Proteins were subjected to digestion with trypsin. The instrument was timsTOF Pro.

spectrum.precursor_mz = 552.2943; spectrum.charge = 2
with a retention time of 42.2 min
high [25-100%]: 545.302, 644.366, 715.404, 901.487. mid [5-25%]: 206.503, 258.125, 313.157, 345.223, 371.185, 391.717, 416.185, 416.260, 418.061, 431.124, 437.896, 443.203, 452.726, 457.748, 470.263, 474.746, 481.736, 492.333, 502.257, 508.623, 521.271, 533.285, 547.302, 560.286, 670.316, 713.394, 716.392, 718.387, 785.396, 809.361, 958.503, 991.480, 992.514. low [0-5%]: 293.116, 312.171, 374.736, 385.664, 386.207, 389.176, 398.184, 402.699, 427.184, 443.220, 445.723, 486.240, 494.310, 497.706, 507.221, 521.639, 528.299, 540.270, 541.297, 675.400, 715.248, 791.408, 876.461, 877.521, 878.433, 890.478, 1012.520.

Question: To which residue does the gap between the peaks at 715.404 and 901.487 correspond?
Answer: With a residue mass of 186.079, tryptophan (W) matches the gap of 186.083.

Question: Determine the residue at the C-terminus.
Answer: R = arginine.

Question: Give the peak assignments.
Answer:
- y7, 715.404
- y6, 644.366
- y8, 901.487
- y5, 545.302
- y4, 416.260
- int. WA, 258.125
- y3, 345.223
- b6-18, 670.316
- b3, 389.176

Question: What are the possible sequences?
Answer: TTWAVEAVAR [0.99]

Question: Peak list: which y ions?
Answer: y3, y4, y5, y6, y7 and y8.